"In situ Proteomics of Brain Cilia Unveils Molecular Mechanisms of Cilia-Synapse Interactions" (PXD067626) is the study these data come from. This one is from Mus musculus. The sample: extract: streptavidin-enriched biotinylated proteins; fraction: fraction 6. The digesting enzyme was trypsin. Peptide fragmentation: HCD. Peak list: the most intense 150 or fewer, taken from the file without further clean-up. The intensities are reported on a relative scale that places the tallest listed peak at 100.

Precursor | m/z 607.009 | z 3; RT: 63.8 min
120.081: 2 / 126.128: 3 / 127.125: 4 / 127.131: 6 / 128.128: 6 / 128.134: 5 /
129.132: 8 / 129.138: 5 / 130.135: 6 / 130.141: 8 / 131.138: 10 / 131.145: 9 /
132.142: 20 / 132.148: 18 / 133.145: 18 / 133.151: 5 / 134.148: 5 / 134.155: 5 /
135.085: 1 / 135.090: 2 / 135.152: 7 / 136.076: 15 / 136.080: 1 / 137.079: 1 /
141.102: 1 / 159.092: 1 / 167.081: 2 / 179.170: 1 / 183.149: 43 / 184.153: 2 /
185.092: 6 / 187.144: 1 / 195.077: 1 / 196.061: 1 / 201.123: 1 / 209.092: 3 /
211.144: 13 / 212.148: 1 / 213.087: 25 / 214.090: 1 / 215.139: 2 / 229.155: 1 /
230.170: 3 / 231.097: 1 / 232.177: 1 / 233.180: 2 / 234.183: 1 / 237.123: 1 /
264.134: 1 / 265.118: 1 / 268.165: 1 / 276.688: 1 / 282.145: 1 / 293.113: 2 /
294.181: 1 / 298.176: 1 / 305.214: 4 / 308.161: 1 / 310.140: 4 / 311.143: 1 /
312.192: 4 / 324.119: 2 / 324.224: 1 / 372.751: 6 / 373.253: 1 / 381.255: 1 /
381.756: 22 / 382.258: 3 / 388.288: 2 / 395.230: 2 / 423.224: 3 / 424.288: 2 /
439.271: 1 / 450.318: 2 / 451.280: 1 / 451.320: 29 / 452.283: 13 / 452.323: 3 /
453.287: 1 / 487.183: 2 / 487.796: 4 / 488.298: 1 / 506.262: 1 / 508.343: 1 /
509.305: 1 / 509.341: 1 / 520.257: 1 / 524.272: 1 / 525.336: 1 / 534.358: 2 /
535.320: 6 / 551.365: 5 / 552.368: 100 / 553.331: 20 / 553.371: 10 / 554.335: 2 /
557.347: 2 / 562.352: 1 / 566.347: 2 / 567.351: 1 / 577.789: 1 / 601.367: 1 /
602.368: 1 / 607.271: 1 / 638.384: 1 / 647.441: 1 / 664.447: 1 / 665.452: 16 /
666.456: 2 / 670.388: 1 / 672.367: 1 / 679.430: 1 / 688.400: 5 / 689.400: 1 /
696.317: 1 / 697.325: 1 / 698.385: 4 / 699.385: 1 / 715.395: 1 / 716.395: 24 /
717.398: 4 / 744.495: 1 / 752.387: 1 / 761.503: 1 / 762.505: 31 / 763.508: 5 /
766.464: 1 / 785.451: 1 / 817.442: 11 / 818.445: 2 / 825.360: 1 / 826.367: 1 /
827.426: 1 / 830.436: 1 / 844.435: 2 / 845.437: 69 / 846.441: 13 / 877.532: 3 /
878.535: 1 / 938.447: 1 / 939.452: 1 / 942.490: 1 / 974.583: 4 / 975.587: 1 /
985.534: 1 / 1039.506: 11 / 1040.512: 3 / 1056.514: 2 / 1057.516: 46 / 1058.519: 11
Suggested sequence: (+304.21)-FTYEPDPITK(+304.21) - 99%
Modifications: a TMTpro tag on the N-terminus and a TMTpro tag on K10; Cleavages seen: 9 of 9; From protein: Signal transducer and activator of transcription 1 (Stat1, P42225); Measured neutral mass: 1818.005 Da
Labelled peaks:
  120.081 Imm-F
  126.128 reporter
  127.125 reporter
  127.131 reporter
  128.128 reporter
  128.134 reporter
  129.132 reporter
  129.138 reporter
  130.135 reporter
  130.141 reporter
  131.138 reporter
  131.145 reporter
  132.142 reporter
  132.148 reporter
  133.145 reporter
  133.151 reporter
  134.148 reporter
  134.155 reporter
  135.152 reporter
  136.076 Imm-Y
  137.079 Imm-Y 13C
  183.149 internal PI-28
  184.153 internal PI-28 13C
  185.092 internal PD-28
  187.144 internal IT-28
  211.144 internal PI
  212.148 internal PI 13C
  213.087 internal PD
  214.090 internal PD 13C
  215.139 internal IT
  237.123 internal TY-28
  265.118 internal TY
  276.688 y2(2+)
  293.113 internal YE
  294.181 internal PIT-18
  305.214 cleaved tag
  310.140 internal PDP
  311.143 internal PDP 13C
  312.192 internal PIT
  324.224 y3-18(2+)
  372.751 y4-18(2+)
  373.253 y4-18(2+) 13C
  381.756 y4(2+)
  382.258 y4(2+) 13C
  423.224 internal PDPI
  424.288 a1
  439.271 y5(2+)
  451.320 y1
  452.283 b1
  452.323 y1 13C
  453.287 b1 13C
  487.796 y6(2+)
  488.298 y6(2+) 13C
  524.272 internal PDPIT
  525.336 a2
  534.358 y2-18
  535.320 b2-18
  552.368 y2
  553.331 b2
  553.371 y2 13C
  554.335 b2 13C
  647.441 y3-18
  665.452 y3
  666.456 y3 13C
  688.400 a3
  689.400 a3 13C
  698.385 b3-18
  699.385 b3-18 13C
  716.395 b3
  717.398 b3 13C
  744.495 y4-18
  762.505 y4
  763.508 y4 13C
  817.442 a4
  818.445 a4 13C
  827.426 b4-18
  845.437 b4
  846.441 b4 13C
  877.532 y5
  878.535 y5 13C
  942.490 b5
  974.583 y6
  975.587 y6 13C
  1039.506 b6-18
  1040.512 b6-18 13C
  1057.516 b6
  1058.519 b6 13C